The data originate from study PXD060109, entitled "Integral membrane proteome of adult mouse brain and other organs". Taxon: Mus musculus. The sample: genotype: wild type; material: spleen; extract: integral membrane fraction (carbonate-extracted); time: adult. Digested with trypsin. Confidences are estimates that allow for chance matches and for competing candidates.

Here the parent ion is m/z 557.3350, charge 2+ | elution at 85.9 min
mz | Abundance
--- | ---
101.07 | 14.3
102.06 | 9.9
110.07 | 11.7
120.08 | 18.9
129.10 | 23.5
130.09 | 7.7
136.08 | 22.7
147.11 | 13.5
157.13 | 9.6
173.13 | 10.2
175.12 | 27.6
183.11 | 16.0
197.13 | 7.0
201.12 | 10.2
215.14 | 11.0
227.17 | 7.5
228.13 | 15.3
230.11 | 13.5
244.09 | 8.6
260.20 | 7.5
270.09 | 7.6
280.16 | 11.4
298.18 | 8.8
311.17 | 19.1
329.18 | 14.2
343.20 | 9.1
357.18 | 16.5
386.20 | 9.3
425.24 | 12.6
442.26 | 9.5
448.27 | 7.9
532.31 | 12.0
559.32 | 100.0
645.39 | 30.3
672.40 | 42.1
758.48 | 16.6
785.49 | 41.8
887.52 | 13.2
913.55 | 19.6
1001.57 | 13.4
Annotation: 175.12 is y1, 559.32 is y5, 280.16 is y5(2+), 672.40 is y6, 785.49 is y7, 913.55 is y8, 201.12 is b2, 329.18 is b3, 442.26 is b4, 448.27 is y8-18(2+), 183.11 is b2-18, 311.17 is b3-18, 425.24 is b4-17, 173.13 is a2, 227.17 is internal LL, 230.11 is internal TQ, 298.18 is internal LPS, 343.20 is internal TQL, 101.07 is immonium Q
Peptide: VTQLLPSISR
Confidence: 99%
Modifications: none | Mass error: +0.1 ppm | Explained intensity: 58% | Cleavages seen: 5 of 9 | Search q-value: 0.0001 | Protein: Man(5)GlcNAc(2)-PP-dolichol translocation protein RFT1 (Rft1, Q8C3B8) | Observed mass: 1112.655 Da
Likely also present: INEILSNALK (2+), giving 147.11 is y1, 228.13 is b2, 260.20 is y2, 357.18 is b3, 532.31 is y5, 645.39 is y6, 758.48 is y7, 887.52 is y8